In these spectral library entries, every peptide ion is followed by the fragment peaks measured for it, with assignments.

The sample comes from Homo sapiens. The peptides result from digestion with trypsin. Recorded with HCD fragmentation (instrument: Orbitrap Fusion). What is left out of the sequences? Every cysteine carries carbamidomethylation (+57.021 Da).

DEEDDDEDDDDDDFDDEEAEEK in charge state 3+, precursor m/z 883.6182
102.055 10 immonium E
112.050 100
120.081 55 immonium F
136.062 37
147.113 8 y1
152.057 57
173.483 8
173.492 38
185.055 10
203.066 8 internal DD-CO
217.082 17 a2
231.061 20 internal DD
235.108 7
245.077 32 b2
258.145 10 y2-H2O
259.092 8 internal EE
276.155 16 y2
306.048 11
312.049 10
330.060 15
342.093 9 internal EDD-H2O
346.088 17 internal DDD
360.103 10 internal EDD
374.118 15 b3
387.188 10 y3-H2O
405.198 9 y3
457.119 11
461.114 13 internal DDDD
475.130 9 internal EDDD
476.235 23 y4
489.146 8 b4
604.176 9 b5
605.279 16 y5
719.202 11 b6
734.320 18 y6
848.241 13 b7
849.344 35 y7
964.373 67 y8
1111.444 23 y9
1226.468 8 y10
Match confidence: confident, 99%

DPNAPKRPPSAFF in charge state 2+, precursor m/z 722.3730
101.071 12
102.055 8
112.050 16
120.081 54 immonium F
129.102 17
136.076 15
152.056 11
166.087 16 y1
172.108 39
173.128 9
173.493 14
185.092 20 a2
185.165 10
187.108 9
200.103 77
201.123 21
212.103 27 internal PN
213.087 32 b2
213.160 11
215.139 16
229.118 16
243.134 24
279.134 18
283.141 15 internal PNA
293.113 15
298.176 8
299.171 61
309.119 10 b3-H2O
313.154 21 y2
327.130 25 b3
378.166 34
398.166 12 b4
664.860 28 y12^2
665.330 13 y6
821.433 9 y7
875.363 17
881.501 9
1046.579 100 y9
1117.614 27 y10
1231.652 15 y11
Match confidence: confident, 99%

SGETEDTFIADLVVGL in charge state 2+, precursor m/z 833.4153
120.081 22 immonium F
132.102 25 y1
133.061 65
143.118 15
157.097 24
173.056 46
173.486 29
185.165 32
189.123 56 y2
190.082 57
213.160 41
243.134 31
261.119 39
288.192 47 y3
300.155 24 internal IAD
342.202 23
356.218 20
374.204 24
399.224 23 internal ADLV
427.256 17 internal DLVV
505.267 14
618.351 15
720.270 18 b7
790.433 16
820.408 17
849.325 35 b8-H2O
867.337 51 b8
901.468 16
919.478 57
933.495 18
962.410 24 b9-H2O
980.422 33 b9
1032.562 54
1051.462 14 b10
1145.647 24
1148.469 16 b11-H2O
1166.485 100 b11
1261.553 18 b12-H2O
1274.689 17
1279.571 36 b12
Match confidence: confident, 99%